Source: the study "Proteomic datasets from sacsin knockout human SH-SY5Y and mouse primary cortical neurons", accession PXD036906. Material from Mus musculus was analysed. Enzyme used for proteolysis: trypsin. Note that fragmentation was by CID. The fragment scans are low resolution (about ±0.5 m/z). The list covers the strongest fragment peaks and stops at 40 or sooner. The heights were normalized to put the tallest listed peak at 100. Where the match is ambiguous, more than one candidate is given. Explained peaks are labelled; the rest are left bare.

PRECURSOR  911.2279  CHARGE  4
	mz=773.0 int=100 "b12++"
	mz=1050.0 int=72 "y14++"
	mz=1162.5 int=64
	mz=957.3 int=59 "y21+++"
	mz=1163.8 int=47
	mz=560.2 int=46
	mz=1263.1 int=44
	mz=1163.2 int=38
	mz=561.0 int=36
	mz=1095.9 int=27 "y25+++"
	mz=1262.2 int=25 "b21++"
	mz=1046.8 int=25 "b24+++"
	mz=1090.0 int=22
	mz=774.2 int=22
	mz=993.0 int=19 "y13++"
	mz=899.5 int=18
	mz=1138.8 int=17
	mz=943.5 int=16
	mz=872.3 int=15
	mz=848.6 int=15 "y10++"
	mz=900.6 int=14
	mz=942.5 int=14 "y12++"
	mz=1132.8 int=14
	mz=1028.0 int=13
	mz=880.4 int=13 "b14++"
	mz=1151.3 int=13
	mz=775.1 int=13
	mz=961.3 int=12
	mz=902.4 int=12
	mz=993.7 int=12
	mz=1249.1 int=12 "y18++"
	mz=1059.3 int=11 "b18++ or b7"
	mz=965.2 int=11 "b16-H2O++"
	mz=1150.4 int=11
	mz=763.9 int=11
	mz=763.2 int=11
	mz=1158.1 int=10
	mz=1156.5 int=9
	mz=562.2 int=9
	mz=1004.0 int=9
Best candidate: [+229.1629]-QGFPDRESPVSDLTSTGLYQDK[+229.1629]QEEK[+229.1629]
ID confidence: 99%
Close rivals: none in contention
Modifications: a TMT 6/10/11-plex tag on the N-terminus, a TMT 6/10/11-plex tag on K22 and a TMT 6/10/11-plex tag on K26 | Elemental formula: C150[13C]12H256N37[15N]3O54 | Calculated monoisotopic mass: 3640.8829 Da | Error: -0.1 ppm | Explained intensity: 42% | Source protein: Microtubule-associated protein 1B (Map1b, P14873) | Protein positions: 1431-1456 | Organism: Mus musculus | Observed mass: 3640.882 Da